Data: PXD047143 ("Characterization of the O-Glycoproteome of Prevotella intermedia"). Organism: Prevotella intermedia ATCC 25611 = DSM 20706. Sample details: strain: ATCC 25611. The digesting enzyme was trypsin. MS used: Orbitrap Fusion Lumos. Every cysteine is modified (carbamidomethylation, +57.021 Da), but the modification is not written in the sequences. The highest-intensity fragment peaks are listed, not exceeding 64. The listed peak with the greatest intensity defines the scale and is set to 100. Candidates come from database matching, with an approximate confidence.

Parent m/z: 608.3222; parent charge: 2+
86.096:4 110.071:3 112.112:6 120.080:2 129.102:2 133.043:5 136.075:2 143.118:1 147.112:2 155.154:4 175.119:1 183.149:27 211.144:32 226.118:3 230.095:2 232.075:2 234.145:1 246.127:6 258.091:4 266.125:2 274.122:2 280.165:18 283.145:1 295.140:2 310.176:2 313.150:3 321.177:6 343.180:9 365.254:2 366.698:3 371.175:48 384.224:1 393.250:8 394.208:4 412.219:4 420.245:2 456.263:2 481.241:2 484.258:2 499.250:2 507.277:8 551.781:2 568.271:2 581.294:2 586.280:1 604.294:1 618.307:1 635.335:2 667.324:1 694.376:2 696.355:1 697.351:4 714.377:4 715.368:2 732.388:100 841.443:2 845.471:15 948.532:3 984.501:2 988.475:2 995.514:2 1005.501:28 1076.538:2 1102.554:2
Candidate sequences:
- [Delta:H(2)C(2)]-IACIPQSVSSK [0.80]
Fragment matches: 86.096 imm L/I | 112.112 a1 | 129.102 y1-H2O | 133.043 imm C(cam) | 147.112 y1 | 183.149 a2 | 211.144 b2 | 226.118 internal PQ | 232.075 internal AC | 234.145 y2 | 246.127 internal CI-CO | 274.122 internal CI | 295.140 internal PQS-H2O | 313.150 internal PQS | 321.177 y3 | 343.180 a3 | 366.698 y7++ | 371.175 b3 | 412.219 internal PQSV | 420.245 y4 | 456.263 a4 | 484.258 b4 | 499.250 internal PQSVS | 507.277 y5 | 586.280 internal PQSVSS | 618.307 y6-NH3 | 635.335 y6 | 714.377 y7-H2O | 715.368 y7-NH3 | 732.388 y7 | 845.471 y8 | 988.475 y9-NH3 | 1005.501 y9 | 1076.538 y10